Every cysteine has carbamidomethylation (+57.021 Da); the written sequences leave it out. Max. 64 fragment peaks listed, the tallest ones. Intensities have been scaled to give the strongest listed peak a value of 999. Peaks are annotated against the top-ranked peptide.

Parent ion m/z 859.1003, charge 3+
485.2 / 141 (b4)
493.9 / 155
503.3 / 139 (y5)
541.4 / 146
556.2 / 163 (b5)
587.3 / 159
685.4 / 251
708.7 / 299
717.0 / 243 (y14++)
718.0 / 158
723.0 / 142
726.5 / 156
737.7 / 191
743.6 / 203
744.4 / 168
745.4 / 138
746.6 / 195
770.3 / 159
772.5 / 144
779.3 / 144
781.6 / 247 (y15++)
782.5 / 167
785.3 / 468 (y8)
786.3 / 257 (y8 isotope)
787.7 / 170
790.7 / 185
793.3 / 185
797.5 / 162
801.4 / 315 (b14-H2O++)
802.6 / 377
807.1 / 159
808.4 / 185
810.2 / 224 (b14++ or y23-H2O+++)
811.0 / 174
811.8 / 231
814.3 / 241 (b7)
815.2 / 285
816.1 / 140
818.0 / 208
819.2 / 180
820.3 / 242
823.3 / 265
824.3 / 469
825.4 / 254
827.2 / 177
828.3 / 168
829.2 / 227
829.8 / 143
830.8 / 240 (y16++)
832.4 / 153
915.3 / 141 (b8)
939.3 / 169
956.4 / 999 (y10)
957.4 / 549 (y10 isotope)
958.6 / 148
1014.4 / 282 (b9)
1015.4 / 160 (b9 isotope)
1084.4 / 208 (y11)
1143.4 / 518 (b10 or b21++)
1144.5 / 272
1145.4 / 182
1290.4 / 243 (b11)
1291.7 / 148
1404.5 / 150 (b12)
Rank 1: (+42.01)-SKRAAEETVEFNSKNGPGQRGTVA 0.99
Calculated mass: 2574.2786 Da
Precursor error: +0.2 ppm
Share of listed intensity explained: 41%
Bond coverage: 12 of 23
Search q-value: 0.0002
Source protein: Ribosome assembly protein rrb1 (rrb1, Q9P783)
Location: 2-25

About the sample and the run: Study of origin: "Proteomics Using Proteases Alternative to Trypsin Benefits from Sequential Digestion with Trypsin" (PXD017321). The sample analysed here came from Schizosaccharomyces pombe OY26. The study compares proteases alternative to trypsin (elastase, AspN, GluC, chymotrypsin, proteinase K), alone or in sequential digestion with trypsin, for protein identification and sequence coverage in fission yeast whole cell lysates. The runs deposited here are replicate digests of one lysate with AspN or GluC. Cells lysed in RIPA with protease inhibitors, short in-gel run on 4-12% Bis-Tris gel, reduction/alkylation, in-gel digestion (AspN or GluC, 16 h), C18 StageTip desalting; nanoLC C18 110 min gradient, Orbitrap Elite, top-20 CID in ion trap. Conditions of this sample: strain: oy26; material: whole cell lysate; extract: in-gel digest with AspN. Proteolytic enzyme: Asp-N. Instrument and fragmentation method: LTQ Orbitrap Elite, CID. Fragment masses are of low resolution, good to about 0.5 m/z.